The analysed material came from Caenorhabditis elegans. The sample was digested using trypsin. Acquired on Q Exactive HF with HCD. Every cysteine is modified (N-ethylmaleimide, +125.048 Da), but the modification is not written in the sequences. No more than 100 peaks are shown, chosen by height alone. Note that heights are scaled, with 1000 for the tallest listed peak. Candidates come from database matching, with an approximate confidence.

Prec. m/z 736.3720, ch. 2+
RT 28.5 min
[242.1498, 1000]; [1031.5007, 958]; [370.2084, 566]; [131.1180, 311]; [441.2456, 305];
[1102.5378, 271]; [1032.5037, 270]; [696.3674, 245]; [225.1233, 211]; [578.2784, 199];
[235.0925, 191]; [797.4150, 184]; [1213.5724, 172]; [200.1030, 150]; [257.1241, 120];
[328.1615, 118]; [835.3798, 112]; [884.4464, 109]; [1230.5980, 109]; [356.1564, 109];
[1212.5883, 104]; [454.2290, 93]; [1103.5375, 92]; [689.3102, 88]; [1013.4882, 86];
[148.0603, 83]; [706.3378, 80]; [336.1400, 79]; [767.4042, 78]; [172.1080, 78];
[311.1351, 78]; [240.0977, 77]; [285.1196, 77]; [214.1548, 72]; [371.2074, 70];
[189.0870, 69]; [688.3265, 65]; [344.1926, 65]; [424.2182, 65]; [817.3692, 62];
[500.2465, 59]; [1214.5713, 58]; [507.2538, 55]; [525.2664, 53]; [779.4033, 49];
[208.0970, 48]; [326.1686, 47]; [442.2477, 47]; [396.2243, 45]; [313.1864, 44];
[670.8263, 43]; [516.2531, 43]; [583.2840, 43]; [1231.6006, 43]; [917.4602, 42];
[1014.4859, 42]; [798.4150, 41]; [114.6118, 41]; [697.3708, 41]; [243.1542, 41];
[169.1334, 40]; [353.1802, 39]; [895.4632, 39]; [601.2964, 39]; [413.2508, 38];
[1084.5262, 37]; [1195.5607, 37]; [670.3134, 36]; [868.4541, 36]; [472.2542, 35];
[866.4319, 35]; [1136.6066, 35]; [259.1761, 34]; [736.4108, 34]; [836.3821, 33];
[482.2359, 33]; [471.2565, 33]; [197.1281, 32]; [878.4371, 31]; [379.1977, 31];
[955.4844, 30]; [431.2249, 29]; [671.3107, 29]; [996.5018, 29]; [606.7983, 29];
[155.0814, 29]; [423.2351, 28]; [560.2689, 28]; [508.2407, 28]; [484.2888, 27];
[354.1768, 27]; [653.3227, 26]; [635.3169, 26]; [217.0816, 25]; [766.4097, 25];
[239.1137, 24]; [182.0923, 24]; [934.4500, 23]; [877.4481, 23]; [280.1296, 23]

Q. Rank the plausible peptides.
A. IQQAPVEQK[GG]TSE, probability 0.99

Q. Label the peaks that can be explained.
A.
242.1498,b2
1031.5007,y8
370.2084,b3
441.2456,b4
1102.5378,y9
1032.5037,y8 M+1
696.3674,int. PVEQK[GG]
225.1233,b2-17
578.2784,y4
235.0925,y2
797.4150,int. PVEQK[GG]T
1213.5724,y10-17
200.1030,int. QA
257.1241,int. QQ
328.1615,int. QQA
835.3798,y6
1230.5980,y10
1212.5883,y10-18
454.2290,int. PVEQ
1103.5375,y9 M+1
689.3102,y5-17
1013.4882,y8-18
148.0603,y1
706.3378,y5
336.1400,y3
172.1080,int. QA-28
214.1548,a2
189.0870,int. TS
688.3265,y5-18
344.1926,int. K[GG]T
424.2182,b4-17
817.3692,y6-18
500.2465,int. EQK[GG]
1214.5713,y10-17 M+1
507.2538,y8-18^2
326.1686,int. PVE
442.2477,b4 M+1
396.2243,int. QAPV
670.8263,y11-18^2
516.2531,y8^2
1231.6006,y10 M+1
1014.4859,y8-18 M+1
798.4150,int. PVEQK[GG]T M+1
697.3708,int. PVEQK[GG] M+1
243.1542,b2 M+1
169.1334,int. PV-28
353.1802,b3-17
601.2964,int. EQK[GG]T
413.2508,a4
1084.5262,y9-18
472.2542,int. QK[GG]T
1136.6066,b9
836.3821,y6 M+1
482.2359,int. EQK[GG]-18
197.1281,int. PV
431.2249,int. K[GG]TS
606.7983,y10-18^2
423.2351,b4-18
560.2689,y4-18
217.0816,y2-18
766.4097,b7
934.4500,y7
877.4481,b8-17

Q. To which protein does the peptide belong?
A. Heat shock protein Hsp-16.1/Hsp-16.11 (hsp-16.1, P34696), residues 134 to 145 (not unique: other genes encoding it, 1).

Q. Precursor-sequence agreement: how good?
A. The calculated m/z is 736.3730, so the error is -1.4 ppm.

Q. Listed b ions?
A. b2, b3, b4, b7 and b9.